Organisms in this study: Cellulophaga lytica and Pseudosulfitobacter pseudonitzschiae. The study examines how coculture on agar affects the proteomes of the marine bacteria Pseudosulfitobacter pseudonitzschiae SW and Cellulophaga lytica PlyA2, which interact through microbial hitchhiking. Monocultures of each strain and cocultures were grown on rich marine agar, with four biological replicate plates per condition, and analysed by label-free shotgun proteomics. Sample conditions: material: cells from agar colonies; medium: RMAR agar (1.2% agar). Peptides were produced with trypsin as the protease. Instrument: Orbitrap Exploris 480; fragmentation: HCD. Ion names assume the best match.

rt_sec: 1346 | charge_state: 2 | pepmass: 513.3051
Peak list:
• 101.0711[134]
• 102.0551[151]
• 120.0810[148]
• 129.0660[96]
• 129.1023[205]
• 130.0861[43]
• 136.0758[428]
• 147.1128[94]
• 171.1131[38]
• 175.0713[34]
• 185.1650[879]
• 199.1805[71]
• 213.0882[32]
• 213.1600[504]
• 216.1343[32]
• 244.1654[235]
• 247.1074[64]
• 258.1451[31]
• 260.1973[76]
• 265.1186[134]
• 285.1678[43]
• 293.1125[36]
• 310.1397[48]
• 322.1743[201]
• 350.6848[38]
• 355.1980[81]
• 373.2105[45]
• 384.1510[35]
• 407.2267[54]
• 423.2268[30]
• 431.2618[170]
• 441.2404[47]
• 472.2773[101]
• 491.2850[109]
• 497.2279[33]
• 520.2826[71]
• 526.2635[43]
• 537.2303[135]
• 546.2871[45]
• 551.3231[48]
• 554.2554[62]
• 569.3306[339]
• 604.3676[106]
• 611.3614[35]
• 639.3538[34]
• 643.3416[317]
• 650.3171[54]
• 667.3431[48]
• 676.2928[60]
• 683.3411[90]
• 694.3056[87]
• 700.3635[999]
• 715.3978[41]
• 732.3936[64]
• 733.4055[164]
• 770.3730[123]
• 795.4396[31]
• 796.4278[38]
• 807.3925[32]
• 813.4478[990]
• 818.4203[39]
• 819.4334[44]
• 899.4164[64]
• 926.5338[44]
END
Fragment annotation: [(147.1128, "y1 +K"), (260.1973, "y2 +I"), (431.2618, "y4 +GN"), (546.2871, "y5 +D"), (643.3416, "y6 +P"), (322.1743, "y6^2"), (700.3635, "y7 +G"), (350.6848, "y7^2"), (813.4478, "y8 +I"), (407.2267, "y8^2"), (926.5338, "y9 +I"), (213.1600, "b2 +VI"), (129.1023, "y1-H2O"), (130.0861, "y1-NH3"), (683.3411, "y7-NH3"), (795.4396, "y8-H2O"), (796.4278, "y8-NH3"), (185.1650, "a2"), (171.1131, "internal IG"), (213.0882, "internal PD"), (384.1510, "internal PDGN")]
Proposed peptide: VIIGPDGNIK
Estimated probability: 99%
Other contenders: -
Chemical formula: C46H80N12O14
Calculated monoisotopic mass: 1024.5917 Da
Error: +3.8 ppm
Intensity explained: 56%
Bonds covered: 8 of 9
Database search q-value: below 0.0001
Measured neutral mass: 1024.596 Da
Stretches of unproven order: G7-N8
Probably mixed in: DSDKTFLELSKEK (3+), giving y4 491.2850, y5 604.3676, b6 694.3056, y6 733.4055, b7 807.3925